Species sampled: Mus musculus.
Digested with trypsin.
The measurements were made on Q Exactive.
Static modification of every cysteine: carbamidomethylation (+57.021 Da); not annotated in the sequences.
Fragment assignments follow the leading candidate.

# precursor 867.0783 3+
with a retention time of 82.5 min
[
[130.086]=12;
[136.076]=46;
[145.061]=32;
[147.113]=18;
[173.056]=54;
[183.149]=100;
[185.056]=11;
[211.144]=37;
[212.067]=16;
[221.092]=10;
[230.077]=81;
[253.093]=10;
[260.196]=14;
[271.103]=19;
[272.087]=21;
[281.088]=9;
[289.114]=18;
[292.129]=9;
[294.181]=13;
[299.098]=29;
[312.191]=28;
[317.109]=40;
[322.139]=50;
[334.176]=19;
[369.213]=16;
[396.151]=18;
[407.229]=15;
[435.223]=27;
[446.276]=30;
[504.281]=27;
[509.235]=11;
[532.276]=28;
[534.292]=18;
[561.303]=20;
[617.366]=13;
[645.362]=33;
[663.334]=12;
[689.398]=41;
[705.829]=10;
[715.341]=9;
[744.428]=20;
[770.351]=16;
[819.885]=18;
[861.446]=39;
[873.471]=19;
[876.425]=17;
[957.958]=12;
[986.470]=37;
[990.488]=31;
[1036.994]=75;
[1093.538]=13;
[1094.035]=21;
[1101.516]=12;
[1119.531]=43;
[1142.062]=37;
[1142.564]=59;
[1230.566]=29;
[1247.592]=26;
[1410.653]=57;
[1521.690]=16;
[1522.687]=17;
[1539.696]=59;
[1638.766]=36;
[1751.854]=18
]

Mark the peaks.
147.113 = y1, 260.196 = y2, 446.276 = y3, 561.303 = y4, 689.398 = y5, 861.446 = y7, 990.488 = y8, 1119.531 = y9, 1247.592 = y10, 1410.653 = y11, 705.829 = y11^2, 1539.696 = y12, 770.351 = y12^2, 1638.766 = y13, 819.885 = y13^2, 1751.854 = y14, 876.425 = y14^2, 957.958 = y15^2, 986.470 = y16^2, 1036.994 = y17^2, 1093.538 = y18^2, 1142.062 = y19^2, 173.056 = b2, 230.077 = b3, 317.109 = b4, 130.086 = y1-NH3, 1101.516 = y9-H2O, 1230.566 = y10-NH3, 1521.690 = y12-H2O, 212.067 = b3-H2O, 299.098 = b4-H2O, 396.151 = b5-H2O, 509.235 = b6-H2O, 145.061 = a2, 289.114 = a4, 183.149 = int PI-CO, 211.144 = int PI, 221.092 = int GY, 292.129 = int YQ, 294.181 = int PIT-H2O, 312.191 = int PIT, 322.139 = int TGY, 334.176 = int GYL, 369.213 = int PITG, 435.223 = int ITGY, 532.276 = int PITGY, 645.362 = int PITGYL, 136.076 = Imm-Y, 1094.035 = y18^2 M+1, 1142.564 = y19^2 M+1, 1522.687 = y12-H2O M+1

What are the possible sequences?
  DGGSPITGYLVEYQEEGDKDWIK (99%)